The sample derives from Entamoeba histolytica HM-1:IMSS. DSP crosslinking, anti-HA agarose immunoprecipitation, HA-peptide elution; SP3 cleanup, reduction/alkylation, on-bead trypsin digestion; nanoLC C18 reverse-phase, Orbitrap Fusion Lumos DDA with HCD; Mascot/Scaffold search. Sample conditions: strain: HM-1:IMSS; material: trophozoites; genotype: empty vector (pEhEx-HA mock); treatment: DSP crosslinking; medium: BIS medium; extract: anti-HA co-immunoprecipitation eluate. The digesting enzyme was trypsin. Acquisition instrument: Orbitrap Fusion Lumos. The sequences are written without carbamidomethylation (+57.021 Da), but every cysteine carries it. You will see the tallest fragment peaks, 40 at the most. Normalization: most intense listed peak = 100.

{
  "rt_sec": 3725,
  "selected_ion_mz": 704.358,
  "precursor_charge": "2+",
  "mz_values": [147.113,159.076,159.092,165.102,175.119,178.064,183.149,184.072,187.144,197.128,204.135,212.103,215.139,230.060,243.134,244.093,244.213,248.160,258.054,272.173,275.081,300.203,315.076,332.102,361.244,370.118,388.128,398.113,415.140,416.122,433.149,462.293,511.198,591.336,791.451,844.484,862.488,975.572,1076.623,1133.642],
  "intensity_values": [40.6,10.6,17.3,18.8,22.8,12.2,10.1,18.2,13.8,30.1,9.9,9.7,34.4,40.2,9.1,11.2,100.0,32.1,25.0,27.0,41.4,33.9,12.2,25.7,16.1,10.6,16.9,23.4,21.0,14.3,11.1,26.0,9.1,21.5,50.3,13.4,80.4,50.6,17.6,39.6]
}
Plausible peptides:
1. CNGTLASIETLTK (prob. 0.99)
Modified residues: only the fixed ones
Elemental formula: C58H102N16O22S
Explained intensity: 62%
Bond coverage: 10 of 12
Neutral mass: 1406.701 Da
Marked peaks:
y1 147.113
int GT 159.076
int TL-CO 187.144
int TL-H2O 197.128
int TL 215.139
int IE 243.134
y2 248.160
b2-NH3 258.054
b2 275.081
b3-NH3 315.076
b3 332.102
y3 361.244
b4-H2O 415.140
b4-NH3 416.122
b4 433.149
y4 462.293
y5 591.336
y7 791.451
y8-H2O 844.484
y8 862.488
y9 975.572
y10 1076.623
y11 1133.642